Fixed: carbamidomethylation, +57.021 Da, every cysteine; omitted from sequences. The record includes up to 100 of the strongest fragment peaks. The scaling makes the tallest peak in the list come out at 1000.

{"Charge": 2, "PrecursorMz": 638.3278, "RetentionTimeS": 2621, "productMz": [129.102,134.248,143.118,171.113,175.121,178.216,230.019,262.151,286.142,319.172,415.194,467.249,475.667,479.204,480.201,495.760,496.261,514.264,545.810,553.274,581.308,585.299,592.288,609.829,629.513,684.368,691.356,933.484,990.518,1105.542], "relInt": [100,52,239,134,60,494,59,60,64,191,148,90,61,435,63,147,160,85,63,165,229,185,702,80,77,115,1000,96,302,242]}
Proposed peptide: GLDGK[+114.0429]VICGSR
Probability: 99%
Elemental formula: C51H90N18O18S
Calculated monoisotopic mass: 1274.6401 Da
Mass error: +0.7 ppm
Intensity explained: 77%
Backbone bonds with an ion: 9 of 10
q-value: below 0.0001
Species: Homo sapiens
Precursor neutral mass: 1274.641 Da
Order taken from the database: G1-L2
Peak annotations:
y1+: 175.121
y2+: 262.151
y3+: 319.172
y4+: 479.204
y5+: 592.288
y6+: 691.356
y7++: 467.249
y8+: 990.518
y8++: 495.760
y9+: 1105.542
y9++: 553.274
b2+: 171.113
b3+: 286.142
b5+: 585.299
b6+: 684.368
a2+: 143.118
internal-DGK[+114.0429]: 415.194
internal-DGK[+114.0429]V: 514.264
y8++ isotope: 496.261

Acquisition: Sample origin: Homo sapiens. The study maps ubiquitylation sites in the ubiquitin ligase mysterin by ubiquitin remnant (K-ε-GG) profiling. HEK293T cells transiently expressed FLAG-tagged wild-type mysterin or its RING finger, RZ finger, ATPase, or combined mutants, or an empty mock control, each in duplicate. Recorded for this sample: strain: HEK293T; material: cells; genotype: mysterin ATPase mutant (K2426A/K2775A) overexpression; extract: K-ε-GG ubiquitin remnant peptide enrichment. Proteolysis: trypsin. Mass spectrometer Orbitrap Fusion Lumos, fragmentation HCD.